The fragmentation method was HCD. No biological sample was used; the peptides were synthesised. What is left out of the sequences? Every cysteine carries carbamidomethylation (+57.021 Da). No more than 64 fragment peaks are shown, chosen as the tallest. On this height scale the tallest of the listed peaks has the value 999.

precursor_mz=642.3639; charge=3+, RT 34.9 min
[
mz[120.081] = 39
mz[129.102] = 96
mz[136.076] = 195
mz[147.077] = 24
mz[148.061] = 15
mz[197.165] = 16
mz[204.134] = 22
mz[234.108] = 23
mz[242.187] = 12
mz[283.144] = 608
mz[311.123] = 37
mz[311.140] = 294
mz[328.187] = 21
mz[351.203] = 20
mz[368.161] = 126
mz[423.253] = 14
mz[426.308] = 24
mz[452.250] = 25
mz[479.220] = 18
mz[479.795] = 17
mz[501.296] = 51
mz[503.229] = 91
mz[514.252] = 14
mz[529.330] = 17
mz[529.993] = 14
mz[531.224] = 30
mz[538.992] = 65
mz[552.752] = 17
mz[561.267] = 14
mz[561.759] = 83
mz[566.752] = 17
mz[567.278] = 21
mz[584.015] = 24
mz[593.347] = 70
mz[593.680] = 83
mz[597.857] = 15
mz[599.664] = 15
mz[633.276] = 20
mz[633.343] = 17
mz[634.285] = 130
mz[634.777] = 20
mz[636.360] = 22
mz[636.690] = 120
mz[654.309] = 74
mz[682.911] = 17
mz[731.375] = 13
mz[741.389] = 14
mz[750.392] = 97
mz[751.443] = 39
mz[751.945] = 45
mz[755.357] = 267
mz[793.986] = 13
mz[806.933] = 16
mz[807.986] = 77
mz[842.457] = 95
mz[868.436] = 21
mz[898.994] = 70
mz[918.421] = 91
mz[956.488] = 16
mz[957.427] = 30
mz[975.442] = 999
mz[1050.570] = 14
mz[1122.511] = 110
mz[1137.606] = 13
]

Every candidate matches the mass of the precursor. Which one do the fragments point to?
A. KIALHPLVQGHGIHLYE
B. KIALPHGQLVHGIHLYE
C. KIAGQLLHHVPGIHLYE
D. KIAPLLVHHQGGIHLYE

The answer is B. Matched b and y ions by option: 17 for A, 19 for B, 12 for C and 12 for D.

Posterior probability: 0.99
Annotation: 136.076 = imm(Y), 148.061 = y1, 242.187 = b2, 311.123 = y2, 423.253 = b8²⁺, 426.308 = b4, 479.795 = b9²⁺, 529.330 = b10²⁺, 561.267 = y4, 597.857 = b11²⁺, 599.664 = y16³⁺, 633.343 = y11²⁺, 636.360 = precursor-H2O³⁺, 636.690 = precursor-NH3³⁺, 682.911 = b13²⁺, 731.375 = y6, 741.389 = y13-H2O²⁺, 750.392 = y13²⁺, 751.443 = b14²⁺, 751.945 = b14²⁺ 13C, 806.933 = y14²⁺, 807.986 = b15²⁺, 842.457 = y15²⁺, 868.436 = y7, 898.994 = y16²⁺